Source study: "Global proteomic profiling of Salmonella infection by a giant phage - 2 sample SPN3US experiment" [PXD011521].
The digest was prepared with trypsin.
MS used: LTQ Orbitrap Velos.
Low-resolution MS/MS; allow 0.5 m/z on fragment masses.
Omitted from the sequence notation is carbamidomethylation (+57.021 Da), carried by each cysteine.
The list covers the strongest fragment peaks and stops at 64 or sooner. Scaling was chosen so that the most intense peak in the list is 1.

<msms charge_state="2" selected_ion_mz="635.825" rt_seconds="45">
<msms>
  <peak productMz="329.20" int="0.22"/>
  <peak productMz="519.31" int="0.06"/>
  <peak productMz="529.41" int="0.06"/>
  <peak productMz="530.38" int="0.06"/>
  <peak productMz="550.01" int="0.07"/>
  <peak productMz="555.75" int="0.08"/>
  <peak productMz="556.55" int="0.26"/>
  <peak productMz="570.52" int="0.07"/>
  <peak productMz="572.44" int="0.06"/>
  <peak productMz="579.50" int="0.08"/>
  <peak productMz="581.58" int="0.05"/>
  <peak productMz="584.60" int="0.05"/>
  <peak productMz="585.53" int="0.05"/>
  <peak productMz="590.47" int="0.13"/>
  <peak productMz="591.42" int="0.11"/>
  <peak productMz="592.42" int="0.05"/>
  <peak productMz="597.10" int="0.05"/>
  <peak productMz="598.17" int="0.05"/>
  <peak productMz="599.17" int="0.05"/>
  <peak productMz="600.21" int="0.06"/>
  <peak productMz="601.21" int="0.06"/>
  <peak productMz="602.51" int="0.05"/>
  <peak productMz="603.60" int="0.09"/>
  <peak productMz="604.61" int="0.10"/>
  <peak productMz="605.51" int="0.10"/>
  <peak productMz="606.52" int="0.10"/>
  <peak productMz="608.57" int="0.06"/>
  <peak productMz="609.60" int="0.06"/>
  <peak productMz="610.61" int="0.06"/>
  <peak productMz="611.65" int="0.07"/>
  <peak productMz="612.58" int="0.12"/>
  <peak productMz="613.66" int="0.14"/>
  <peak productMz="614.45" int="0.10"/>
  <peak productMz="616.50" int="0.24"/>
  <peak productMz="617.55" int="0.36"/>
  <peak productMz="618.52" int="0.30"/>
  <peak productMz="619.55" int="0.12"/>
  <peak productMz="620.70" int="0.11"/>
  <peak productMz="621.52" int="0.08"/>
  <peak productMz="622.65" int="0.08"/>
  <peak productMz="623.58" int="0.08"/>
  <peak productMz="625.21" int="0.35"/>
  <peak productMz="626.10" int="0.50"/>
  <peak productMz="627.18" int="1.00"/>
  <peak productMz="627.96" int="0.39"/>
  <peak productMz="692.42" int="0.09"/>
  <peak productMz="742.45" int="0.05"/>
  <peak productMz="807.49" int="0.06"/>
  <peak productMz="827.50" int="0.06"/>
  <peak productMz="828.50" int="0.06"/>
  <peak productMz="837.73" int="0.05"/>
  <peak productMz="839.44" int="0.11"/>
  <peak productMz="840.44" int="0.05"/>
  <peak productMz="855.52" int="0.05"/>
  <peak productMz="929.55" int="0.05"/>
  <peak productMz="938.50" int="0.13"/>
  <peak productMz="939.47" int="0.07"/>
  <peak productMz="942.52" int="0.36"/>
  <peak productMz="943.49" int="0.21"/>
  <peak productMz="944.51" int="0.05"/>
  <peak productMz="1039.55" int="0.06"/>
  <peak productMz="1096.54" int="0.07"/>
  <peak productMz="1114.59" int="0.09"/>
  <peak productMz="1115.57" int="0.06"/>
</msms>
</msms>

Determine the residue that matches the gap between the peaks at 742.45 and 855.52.
Measured gap 113.07 versus residue mass 113.08: a match to leucine or isoleucine (L/I).

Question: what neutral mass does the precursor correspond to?
Take the m/z, subtract 1.00728, multiply what remains by 2, and you get 1269.635 Da.

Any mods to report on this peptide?
No, there is none to report.

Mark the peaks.
579.50 (y5), 742.45 (y6), 855.52 (y7), 942.52 (y8), 1114.59 (y10), 329.20 (b3), 692.42 (b6), 839.44 (b7), 938.50 (b8), 627.18 (p-H2O 2+), 840.44 (b7 isotope), 939.47 (b8 isotope), 943.49 (y8 isotope), 1115.57 (y10 isotope)

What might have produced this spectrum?
RGDSIYFVTGR
Estimated probability: 99%
Other contenders: none found

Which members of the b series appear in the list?
b3, b6, b7 and b8.

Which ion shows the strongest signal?
At m/z 627.18 the ion is p-H2O 2+, which denotes the whole peptide after loss of water.

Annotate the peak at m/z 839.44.
m/z 839.44 is assigned as b7, that is, the first 7 residues (RGDSIYF), charge 1+.

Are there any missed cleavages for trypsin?
Yes, 1: after R1.